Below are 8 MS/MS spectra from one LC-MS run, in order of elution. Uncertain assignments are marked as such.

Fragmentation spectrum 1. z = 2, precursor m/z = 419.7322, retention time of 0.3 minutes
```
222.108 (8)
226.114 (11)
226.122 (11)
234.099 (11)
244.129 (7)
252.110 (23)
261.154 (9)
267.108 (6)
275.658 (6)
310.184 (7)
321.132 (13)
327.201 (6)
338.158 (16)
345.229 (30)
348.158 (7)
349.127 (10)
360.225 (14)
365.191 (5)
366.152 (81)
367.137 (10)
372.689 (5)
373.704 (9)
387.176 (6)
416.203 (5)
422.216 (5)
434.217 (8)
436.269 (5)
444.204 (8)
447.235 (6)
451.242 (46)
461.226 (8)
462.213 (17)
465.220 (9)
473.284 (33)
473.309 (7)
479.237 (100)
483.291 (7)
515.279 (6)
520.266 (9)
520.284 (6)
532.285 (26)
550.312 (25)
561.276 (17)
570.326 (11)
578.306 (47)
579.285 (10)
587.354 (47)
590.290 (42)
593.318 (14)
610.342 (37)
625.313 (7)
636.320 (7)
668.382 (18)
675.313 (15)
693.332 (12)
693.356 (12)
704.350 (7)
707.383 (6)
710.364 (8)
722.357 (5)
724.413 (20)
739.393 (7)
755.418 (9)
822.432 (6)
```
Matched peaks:
y2	261.154
y3	360.225
y4	473.309
y5	587.354
y6	724.413
b2	252.110
b3	366.152
b4	479.237
b5	578.306
y2-17	244.129
y5-17	570.326
y6-17	707.383
b2-18	234.099
b3-17	349.127
b4-18	461.226
b4-17	462.213
b5-17	561.276
a3	338.158
a4	451.242
a5	550.312
int(NIV)	327.201
int(HNI)	365.191
Rank 1: NHNIVNK
Assignment confidence: 90%

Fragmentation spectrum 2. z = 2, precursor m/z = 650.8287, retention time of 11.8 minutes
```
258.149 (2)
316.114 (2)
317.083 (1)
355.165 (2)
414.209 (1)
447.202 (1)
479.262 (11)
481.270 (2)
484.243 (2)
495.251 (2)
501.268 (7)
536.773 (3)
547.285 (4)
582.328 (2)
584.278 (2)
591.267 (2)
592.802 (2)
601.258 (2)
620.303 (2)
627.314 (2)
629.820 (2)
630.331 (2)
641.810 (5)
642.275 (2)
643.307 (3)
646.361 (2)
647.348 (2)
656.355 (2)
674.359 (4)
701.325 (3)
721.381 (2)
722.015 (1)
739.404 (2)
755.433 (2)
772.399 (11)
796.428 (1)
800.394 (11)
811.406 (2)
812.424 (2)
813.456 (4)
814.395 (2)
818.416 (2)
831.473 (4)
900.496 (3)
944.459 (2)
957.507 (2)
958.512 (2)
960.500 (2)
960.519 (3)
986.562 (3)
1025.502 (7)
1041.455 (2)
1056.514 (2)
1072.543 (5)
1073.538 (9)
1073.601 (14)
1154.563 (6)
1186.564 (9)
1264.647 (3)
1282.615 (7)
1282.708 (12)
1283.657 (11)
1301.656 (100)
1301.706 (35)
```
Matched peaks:
y4	501.268
y7	813.456
y8	900.496
y9	957.507
y9^2+	479.262
y10	1072.543
y10^2+	536.773
b7	701.325
b8	800.394
b10	1025.502
b11	1154.563
y2-18	258.149
y4-17	484.243
y5-18	582.328
y6-17	739.404
y7-17	796.428
a8	772.399
int(PQE)	355.165
y9 M+1	958.512
Rank 1: LDDGSGRVPQEK
Assignment confidence: 98%

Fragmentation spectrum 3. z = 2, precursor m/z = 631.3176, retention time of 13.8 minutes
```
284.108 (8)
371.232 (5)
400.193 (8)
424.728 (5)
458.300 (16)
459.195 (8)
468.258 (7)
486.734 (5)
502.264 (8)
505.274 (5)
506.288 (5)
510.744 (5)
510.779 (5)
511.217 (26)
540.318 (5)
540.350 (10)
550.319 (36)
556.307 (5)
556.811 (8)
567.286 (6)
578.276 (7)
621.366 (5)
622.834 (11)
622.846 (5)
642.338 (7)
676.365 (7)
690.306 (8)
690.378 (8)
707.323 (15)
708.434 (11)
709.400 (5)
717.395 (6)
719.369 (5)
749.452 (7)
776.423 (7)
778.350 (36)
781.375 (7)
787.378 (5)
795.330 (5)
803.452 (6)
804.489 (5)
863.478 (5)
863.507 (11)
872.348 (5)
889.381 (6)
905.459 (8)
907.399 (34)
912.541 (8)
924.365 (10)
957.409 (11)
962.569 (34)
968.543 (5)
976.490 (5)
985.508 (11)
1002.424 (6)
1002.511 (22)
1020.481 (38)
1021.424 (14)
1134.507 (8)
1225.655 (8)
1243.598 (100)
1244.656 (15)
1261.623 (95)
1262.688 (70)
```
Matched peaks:
y4	578.276
y5	707.323
y6	778.350
y7	907.399
y8	1020.481
y8^2+	510.744
y9^2+	567.286
y7-18	889.381
b7-18	781.375
prec	1261.623
Rank 1: QLLEAEDKC[+57.0215]R
Assignment confidence: 50%
Competing matches: QLIEAEDKC[+57.0215]R (prob. 50%)
The sequence fits with Ile and with Leu.
Probably co-isolated: YHVNKYPTLK (2+), giving y4 458.300, y5 621.366, b5 642.338, y7 863.507, y8 962.569

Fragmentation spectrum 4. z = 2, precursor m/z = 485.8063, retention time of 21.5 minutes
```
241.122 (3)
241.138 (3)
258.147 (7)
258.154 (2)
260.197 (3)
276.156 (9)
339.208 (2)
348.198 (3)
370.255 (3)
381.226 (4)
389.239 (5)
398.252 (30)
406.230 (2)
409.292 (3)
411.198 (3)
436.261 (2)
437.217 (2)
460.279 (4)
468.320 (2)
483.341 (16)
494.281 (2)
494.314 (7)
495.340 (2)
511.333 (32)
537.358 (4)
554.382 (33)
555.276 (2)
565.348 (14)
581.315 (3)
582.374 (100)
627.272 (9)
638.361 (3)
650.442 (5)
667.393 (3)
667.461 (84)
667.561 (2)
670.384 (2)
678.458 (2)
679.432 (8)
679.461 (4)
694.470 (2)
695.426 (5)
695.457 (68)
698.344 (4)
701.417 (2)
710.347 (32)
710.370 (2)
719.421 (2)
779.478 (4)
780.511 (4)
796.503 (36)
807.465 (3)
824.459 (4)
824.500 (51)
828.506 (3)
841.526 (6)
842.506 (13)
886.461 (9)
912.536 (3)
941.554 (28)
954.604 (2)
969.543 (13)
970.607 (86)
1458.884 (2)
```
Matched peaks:
y2	276.156
y3	389.239
y4	460.279
y6	701.417
b3	398.252
b4	511.333
b5	582.374
b6	695.457
b7	824.500
y2-18	258.147
b3-17	381.226
b4-17	494.314
b5-17	565.348
a3	370.255
a4	483.341
a5	554.382
a6	667.461
a7	796.503
prec	970.607
Rank 1: RIQLAIEK
Assignment confidence: 95%

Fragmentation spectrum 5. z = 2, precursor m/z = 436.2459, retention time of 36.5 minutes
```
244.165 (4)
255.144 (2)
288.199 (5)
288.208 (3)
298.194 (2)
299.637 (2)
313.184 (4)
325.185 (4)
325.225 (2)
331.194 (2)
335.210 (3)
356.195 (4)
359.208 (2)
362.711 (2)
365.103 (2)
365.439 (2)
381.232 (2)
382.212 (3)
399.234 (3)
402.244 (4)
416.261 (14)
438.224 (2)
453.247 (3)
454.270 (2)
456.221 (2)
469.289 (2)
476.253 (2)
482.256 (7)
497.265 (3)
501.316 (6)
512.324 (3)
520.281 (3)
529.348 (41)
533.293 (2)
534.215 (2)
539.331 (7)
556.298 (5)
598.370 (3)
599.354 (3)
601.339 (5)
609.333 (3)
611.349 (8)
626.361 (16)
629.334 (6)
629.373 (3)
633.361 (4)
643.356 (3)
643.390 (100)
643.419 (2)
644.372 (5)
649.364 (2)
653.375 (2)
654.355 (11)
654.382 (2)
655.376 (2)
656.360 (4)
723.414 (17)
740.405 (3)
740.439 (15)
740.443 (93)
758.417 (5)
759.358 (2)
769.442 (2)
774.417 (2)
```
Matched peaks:
y2	288.199
y3	416.261
y4	529.348
y5	643.390
y6	740.443
b4	456.221
y3-17	399.234
y4-17	512.324
y5-17	626.361
y6-17	723.414
b4-18	438.224
int(PNL)	325.185
int(NLQ)	356.195
int(PNLQ)	453.247
Rank 1: MPNLQLR
Assignment confidence: 95%

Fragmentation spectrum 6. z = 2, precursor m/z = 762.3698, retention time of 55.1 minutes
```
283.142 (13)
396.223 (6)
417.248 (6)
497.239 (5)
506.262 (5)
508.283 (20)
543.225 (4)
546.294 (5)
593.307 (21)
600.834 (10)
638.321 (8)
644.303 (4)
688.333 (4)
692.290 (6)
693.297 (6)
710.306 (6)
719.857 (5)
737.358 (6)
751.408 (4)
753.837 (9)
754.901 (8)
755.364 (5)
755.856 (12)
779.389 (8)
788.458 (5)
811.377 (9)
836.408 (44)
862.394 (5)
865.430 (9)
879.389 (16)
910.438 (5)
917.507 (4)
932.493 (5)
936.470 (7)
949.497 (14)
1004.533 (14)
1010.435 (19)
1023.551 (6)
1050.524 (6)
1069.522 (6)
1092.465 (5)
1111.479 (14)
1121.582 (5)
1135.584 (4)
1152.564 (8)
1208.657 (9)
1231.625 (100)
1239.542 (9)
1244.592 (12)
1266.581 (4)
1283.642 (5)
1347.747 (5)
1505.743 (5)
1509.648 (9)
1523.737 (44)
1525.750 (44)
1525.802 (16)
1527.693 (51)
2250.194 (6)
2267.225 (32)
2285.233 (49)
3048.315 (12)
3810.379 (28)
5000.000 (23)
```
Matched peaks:
y5	593.307
y6	779.389
y7	836.408
y8	949.497
y11	1231.625
b6	688.333
prec	1523.737
int(PGQ)	283.142
int(PGQI)	396.223
Rank 1: EYPGQIGWGYTPR
Assignment confidence: 90%

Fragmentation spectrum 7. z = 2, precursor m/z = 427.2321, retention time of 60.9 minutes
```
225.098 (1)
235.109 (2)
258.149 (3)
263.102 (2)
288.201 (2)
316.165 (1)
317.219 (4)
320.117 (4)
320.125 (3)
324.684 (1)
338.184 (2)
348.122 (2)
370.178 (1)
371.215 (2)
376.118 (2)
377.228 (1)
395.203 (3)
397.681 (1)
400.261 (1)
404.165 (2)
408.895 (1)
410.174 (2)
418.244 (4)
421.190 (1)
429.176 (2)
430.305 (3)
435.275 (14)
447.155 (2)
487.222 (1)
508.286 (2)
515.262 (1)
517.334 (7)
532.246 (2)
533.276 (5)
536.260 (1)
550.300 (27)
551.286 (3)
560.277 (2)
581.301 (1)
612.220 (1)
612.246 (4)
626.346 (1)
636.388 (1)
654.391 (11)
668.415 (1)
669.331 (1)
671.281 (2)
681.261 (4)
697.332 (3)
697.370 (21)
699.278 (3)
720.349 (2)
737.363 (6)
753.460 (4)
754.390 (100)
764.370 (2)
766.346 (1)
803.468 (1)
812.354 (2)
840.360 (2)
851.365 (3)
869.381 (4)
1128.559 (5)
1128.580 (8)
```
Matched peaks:
y2	288.201
y3	435.275
y4	550.300
y5	697.370
y6	754.390
y3-17	418.244
y4-17	533.276
y6-17	737.363
int(FD-28)	235.109
int(FD)	263.102
int(GFD)	320.125
int(FDF)	410.174
Rank 1: VGFDFLR
Assignment confidence: 95%

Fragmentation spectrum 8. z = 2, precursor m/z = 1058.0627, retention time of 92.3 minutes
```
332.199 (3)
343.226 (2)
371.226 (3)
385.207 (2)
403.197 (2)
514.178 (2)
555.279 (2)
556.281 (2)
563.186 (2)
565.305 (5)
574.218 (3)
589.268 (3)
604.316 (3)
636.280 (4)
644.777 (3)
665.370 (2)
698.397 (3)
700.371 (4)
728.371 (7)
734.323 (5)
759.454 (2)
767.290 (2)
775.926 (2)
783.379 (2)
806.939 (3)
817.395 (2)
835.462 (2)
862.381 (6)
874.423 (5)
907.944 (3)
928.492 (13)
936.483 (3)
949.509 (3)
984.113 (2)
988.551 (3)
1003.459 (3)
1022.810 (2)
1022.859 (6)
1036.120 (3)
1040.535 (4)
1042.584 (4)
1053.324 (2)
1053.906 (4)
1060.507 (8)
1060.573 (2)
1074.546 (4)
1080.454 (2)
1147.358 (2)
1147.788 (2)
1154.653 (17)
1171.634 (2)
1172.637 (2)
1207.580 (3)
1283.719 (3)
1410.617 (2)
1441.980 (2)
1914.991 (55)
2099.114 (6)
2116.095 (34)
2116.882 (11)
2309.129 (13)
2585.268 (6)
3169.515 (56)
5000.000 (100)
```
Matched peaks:
y4	565.305
y5	728.371
y7	928.492
y9	1154.653
y16	1914.991
b4	385.207
b10	1074.546
int(PSFA)	403.197
Rank 1: SIPSFAETQLLSIYYLNR
Assignment confidence: 90%

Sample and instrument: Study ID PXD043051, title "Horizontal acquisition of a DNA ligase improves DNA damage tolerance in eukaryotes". The sample was sourced from Adineta vaga. Experimental condition: material: whole animal soluble protein extract. Peptides were generated by digestion with trypsin. Tandem mass spectra were obtained on timsTOF Pro.